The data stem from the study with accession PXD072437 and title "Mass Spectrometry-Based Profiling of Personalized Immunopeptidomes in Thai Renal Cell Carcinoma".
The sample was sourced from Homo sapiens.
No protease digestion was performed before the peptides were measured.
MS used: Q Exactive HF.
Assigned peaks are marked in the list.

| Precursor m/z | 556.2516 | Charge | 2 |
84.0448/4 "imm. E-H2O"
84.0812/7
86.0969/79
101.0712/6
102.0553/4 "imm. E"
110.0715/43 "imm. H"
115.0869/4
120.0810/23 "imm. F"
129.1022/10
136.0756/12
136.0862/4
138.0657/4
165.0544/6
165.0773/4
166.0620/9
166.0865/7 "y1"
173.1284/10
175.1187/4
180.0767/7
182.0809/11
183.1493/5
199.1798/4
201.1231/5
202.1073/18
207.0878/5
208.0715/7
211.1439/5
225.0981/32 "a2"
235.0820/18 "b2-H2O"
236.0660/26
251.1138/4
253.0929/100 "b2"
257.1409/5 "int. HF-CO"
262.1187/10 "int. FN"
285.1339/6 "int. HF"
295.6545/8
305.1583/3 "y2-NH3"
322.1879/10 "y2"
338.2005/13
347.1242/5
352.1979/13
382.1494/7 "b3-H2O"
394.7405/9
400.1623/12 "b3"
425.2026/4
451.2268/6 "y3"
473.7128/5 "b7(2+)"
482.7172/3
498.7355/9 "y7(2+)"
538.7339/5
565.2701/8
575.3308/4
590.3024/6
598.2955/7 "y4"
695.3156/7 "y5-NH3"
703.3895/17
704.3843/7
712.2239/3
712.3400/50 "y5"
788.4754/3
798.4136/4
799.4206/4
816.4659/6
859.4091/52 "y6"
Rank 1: DHFNFERF
ID confidence: firm
Mods: none; Molecular formula: C52H66N14O14; Error: +0.3 ppm; Matched intensity: 53%; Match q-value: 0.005; From protein: Dipeptidyl peptidase 2 (DPP7, Q9UHL4); Position in protein: 41-48; Order not fixed by the main ion series: none